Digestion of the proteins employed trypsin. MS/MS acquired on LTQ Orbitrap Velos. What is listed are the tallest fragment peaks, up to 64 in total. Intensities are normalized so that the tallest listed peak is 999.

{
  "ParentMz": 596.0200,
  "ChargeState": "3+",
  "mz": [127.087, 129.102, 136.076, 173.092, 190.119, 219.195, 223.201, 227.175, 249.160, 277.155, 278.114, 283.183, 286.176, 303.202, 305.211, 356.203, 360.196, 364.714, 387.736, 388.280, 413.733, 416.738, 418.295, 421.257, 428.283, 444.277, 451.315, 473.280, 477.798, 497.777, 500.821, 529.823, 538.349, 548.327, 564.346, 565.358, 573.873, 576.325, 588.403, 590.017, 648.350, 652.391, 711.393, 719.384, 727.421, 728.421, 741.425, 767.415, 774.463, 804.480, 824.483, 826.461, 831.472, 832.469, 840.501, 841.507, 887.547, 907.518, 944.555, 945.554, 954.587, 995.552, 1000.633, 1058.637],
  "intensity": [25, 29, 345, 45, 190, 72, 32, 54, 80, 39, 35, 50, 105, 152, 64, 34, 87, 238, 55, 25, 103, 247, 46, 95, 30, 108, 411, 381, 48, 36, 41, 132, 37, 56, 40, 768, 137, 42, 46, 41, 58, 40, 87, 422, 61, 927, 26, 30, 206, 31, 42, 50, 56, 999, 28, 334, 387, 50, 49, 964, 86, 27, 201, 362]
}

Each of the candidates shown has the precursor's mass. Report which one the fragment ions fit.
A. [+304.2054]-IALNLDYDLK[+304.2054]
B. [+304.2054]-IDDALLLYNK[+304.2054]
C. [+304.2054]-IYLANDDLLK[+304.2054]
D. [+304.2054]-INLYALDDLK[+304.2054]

Candidate B: [+304.2054]-IDDALLLYNK[+304.2054].

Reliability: 0.99
Assignments: 832.469: b5; 945.554: b6; 728.421: y3; 565.358: y2; 719.384: b4; 451.315: y1; 1058.637: b7; 136.076: imm(Y); 841.507: y4; 364.714: y3++; 421.257: y4++; 711.393: y3-NH3; 954.587: y5; 249.160: int. LY-CO; 305.211: whole tag; 648.350: b3; 548.327: y2-NH3; 227.175: int. LL; 283.183: y2++; 477.798: y5++; 418.295: b1; 824.483: y4-NH3; 590.017: prec-H2O+++; 277.155: int. LY; 278.114: int. YN; 356.203: y3-NH3++